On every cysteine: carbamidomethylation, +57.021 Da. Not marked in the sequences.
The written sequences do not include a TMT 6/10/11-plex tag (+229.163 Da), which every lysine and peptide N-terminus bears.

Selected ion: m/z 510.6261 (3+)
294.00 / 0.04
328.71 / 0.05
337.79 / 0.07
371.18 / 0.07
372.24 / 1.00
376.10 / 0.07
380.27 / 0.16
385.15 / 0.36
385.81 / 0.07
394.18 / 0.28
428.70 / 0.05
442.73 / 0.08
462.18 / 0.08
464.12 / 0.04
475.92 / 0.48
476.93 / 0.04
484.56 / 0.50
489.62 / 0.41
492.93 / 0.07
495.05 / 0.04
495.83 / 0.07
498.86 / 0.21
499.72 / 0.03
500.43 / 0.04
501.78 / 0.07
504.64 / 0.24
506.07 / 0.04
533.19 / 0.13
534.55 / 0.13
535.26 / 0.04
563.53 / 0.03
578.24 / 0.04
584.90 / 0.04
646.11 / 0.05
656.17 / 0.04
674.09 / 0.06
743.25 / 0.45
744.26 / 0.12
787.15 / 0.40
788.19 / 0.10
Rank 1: HGYSLPIASSIR (99%)
Mods: only the fixed ones | Monoisotopic mass: 1528.8565 Da | Cleavages seen: 6 of 11 | From protein: Tuberin (Tsc2, Q61037) | Observed mass: 1528.856 Da | Order not shown by the fragments: H1-S4, S10-R12
Ion assignments: 372.24 = y7++, 394.18 = b5++, 428.70 = y8++, 442.73 = b6++, 462.18 = y4+, 504.64 = prec-H2O+++, 533.19 = y5+, 534.55 = b8++, 578.24 = b9++, 656.17 = b4-H2O+, 674.09 = b4+, 743.25 = y7+, 744.26 = y7+ isotope, 787.15 = b5+, 788.19 = b5+ isotope

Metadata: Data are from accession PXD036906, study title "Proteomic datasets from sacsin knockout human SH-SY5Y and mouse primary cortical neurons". Sample from Mus musculus. Digestion enzyme: trypsin. The data were collected using CID fragmentation. Expect fragment mass errors of up to 0.5 m/z.